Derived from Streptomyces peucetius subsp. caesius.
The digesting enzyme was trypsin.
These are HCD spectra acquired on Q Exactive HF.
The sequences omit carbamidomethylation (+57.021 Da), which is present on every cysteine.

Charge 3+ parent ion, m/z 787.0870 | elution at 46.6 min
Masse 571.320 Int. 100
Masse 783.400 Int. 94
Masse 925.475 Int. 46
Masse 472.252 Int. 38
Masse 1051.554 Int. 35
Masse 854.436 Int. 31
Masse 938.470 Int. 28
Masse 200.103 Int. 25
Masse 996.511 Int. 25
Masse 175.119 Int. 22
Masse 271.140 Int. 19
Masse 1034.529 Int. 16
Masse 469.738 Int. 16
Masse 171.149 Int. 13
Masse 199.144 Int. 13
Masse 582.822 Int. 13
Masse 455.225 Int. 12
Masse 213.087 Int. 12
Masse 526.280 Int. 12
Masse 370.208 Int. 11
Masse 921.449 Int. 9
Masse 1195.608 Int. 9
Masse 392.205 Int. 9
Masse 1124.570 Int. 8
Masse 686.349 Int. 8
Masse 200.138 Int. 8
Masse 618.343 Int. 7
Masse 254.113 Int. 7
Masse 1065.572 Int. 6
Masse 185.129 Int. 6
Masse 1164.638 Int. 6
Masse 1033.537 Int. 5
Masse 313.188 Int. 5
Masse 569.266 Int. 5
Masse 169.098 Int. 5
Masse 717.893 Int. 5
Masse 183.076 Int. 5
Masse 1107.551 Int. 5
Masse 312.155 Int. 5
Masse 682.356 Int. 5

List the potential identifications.
VVGNPANTNALIAQAAAPDVPAER
Reliability: almost certain
Not ruled out: none

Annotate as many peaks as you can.
169.098  internal-PA
171.149  a2
175.119  y1
185.129  internal-AL
199.144  b2
200.103  internal-AQ
213.087  internal-PD
271.140  internal-VGN
312.155  internal-PDV
313.188  internal-IAQ
370.208  b4
392.205  y7(2+)
455.225  y4-NH3
472.252  y4
569.266  internal-PANTNA
571.320  y5
686.349  y6
783.400  y7
854.436  y8
921.449  b10-NH3
925.475  y9
938.470  b10
996.511  y10
1033.537  b11-H2O
1034.529  b11-NH3
1051.554  b11
1107.551  y11-NH3
1124.570  y11
1164.638  b12
1195.608  y12